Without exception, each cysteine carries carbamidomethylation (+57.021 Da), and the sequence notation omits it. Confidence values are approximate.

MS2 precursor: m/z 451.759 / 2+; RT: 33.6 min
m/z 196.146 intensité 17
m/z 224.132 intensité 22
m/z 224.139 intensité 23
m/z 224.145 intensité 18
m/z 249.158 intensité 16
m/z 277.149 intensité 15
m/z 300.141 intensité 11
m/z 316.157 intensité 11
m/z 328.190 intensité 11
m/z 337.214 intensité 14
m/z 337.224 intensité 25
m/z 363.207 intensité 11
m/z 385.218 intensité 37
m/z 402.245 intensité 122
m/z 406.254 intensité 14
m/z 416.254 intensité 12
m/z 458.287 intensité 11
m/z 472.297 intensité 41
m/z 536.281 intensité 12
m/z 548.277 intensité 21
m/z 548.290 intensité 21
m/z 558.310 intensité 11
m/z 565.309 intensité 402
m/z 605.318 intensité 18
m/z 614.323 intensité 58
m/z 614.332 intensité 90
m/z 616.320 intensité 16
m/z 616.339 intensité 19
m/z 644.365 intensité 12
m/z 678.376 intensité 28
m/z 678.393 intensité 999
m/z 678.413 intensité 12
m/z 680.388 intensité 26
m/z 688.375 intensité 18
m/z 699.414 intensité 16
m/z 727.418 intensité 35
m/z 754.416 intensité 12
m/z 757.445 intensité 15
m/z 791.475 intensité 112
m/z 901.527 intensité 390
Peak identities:
385.218: y(4)-NH3
402.245: y(4)
548.277: y(5)-NH3
565.309: y(5)
678.393: y(6)
791.475: y(7)
Proposed sequence: [-17.0265]-QLLYGGLR
Certainty: low, 50%
Alternative assignments: [-17.0265]-QLLYGGIR (low, 50%)
Neutral mass: 901.503 Da

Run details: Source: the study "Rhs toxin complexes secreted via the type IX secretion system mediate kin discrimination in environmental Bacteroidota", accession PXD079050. The sample was sourced from Chryseobacterium nematophagum. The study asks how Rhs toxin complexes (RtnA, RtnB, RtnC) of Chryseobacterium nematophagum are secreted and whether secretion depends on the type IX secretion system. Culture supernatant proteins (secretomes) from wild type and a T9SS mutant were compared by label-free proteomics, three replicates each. Conditions of this sample: material: culture supernatant (secreted proteins); genotype: wild type; time: overnight culture; extract: TCA precipitation. Proteolytic enzyme: trypsin. The experiment used timsTOF HT as its mass spectrometer.